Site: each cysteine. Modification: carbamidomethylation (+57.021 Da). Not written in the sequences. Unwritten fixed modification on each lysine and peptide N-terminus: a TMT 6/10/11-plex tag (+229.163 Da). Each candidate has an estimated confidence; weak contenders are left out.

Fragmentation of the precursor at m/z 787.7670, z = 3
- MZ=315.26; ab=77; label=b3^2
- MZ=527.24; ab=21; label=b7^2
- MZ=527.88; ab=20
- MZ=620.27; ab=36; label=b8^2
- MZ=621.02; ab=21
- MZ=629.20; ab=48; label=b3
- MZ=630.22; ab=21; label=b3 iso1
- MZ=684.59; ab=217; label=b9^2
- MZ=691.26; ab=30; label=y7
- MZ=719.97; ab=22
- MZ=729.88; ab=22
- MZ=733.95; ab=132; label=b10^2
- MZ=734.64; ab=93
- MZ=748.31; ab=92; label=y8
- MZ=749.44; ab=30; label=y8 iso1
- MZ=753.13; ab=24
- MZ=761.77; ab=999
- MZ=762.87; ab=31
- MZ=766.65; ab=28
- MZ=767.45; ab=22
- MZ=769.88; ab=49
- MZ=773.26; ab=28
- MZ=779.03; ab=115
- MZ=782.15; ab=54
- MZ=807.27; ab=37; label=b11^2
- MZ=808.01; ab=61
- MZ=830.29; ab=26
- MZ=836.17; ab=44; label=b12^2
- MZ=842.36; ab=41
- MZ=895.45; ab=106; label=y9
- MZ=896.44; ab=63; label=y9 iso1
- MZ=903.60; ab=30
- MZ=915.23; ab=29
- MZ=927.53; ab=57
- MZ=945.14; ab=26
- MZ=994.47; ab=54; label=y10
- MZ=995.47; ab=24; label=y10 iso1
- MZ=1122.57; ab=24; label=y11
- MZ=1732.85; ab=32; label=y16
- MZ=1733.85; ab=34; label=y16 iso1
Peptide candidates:
1. RQDPTLLWQVFGSATGVTR 99%
Mods: only the fixed ones
Theoretical neutral mass: 2360.2804 Da
Precursor error: -0.5 ppm
Bond coverage: 7 of 18
Species: Mus musculus
Measured neutral mass: 2360.279 Da
Order taken from the database: R1-D3, P4-L7, S13-R19

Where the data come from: organism=Mus musculus. Digestion protease: trypsin. Dissociation method: CID. Expect fragment mass errors of up to 0.5 m/z.